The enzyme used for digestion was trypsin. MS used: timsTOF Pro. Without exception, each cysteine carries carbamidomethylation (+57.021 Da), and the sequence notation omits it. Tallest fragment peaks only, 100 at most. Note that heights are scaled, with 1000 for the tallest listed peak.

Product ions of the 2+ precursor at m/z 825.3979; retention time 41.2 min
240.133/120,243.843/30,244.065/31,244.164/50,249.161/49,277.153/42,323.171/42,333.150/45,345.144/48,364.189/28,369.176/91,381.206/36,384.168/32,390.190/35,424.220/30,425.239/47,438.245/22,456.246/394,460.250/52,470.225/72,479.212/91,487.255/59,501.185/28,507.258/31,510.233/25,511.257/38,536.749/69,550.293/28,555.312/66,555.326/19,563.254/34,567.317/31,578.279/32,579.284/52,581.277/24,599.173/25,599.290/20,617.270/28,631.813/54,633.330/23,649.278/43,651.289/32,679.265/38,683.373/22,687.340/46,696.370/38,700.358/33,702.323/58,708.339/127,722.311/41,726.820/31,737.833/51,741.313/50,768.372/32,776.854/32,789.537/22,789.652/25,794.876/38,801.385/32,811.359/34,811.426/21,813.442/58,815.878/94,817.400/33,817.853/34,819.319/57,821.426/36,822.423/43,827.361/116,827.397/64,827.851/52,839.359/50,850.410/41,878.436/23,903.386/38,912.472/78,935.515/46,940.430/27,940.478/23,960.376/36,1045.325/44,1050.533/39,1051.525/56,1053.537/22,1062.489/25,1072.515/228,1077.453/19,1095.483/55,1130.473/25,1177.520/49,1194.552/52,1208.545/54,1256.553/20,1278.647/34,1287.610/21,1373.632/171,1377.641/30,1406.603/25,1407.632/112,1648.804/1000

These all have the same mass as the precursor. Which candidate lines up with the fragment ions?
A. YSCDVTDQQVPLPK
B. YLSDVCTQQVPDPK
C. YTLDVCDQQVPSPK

Option B.

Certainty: high, 99%
Ions assigned:
244.164  y2+
456.246  y4+
555.312  y5+
683.373  y6+
811.426  y7+
912.472  y8+
1072.515  y9+
536.749  y9++
1373.632  y12+
277.153  b2+
364.189  b3+
479.212  b4+
578.279  b5+
839.359  b7+
1095.483  b9+
1194.552  b10+
1406.603  b12+
1077.453  b9-H2O+
1177.520  b10-NH3+
249.161  a2+
811.359  a7+